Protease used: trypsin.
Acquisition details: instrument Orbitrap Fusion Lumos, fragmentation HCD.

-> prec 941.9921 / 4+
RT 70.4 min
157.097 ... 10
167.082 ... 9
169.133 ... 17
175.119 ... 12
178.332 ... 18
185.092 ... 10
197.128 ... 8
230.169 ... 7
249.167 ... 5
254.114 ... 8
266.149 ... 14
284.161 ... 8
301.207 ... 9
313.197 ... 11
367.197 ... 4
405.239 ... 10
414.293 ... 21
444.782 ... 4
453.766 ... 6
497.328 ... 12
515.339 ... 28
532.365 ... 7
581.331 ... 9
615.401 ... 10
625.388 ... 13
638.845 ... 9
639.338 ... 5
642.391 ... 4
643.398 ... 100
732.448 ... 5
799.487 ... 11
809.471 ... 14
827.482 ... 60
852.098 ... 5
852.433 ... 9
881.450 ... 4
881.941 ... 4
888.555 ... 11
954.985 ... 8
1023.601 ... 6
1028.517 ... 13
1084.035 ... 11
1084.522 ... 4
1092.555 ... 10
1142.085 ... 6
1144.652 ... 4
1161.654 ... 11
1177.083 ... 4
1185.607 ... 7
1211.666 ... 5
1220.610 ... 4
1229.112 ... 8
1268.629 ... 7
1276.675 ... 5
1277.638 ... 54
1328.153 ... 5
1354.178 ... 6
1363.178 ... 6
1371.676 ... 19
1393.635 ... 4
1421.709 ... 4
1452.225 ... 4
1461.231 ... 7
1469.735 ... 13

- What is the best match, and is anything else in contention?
  1) [TMT6plex]-ALTQPSPVSTPSSVQFFLQEDDSADRK[TMT6plex]AER	99%

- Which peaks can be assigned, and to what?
  y1	175.12
y4	732.45
y5	888.56
y5(2+)	444.78
y8	1161.65
y8(2+)	581.33
y9	1276.68
y9(2+)	638.85
y13(2+)	881.45
y14(2+)	954.99
y15(2+)	1028.52
y16(2+)	1092.56
y17(2+)	1142.09
y18(2+)	1185.61
y19(2+)	1229.11
y20(2+)	1277.64
y20(3+)	852.10
y21(2+)	1328.15
y22(2+)	1371.68
y24(2+)	1469.74
b1	301.21
b2	414.29
b3	515.34
b4	643.40
b6	827.48
b8	1023.60
b10	1211.67
y16-NH3(2+)	1084.04
y18-NH3(2+)	1177.08
y19-NH3(2+)	1220.61
y20-H2O(2+)	1268.63
y22-NH3(2+)	1363.18
y24-NH3(2+)	1461.23
b3-H2O	497.33
b4-H2O	625.39
b6-H2O	809.47
a4	615.40
a6	799.49
int(PS-CO)	157.10
int(PS-H2O)	167.08
int(PV-CO)	169.13
int(PS)	185.09
int(PV)	197.13
int(SPV-H2O)	266.15
int(SPV)	284.16
tag ion	230.17
y20(3+) isotope	852.43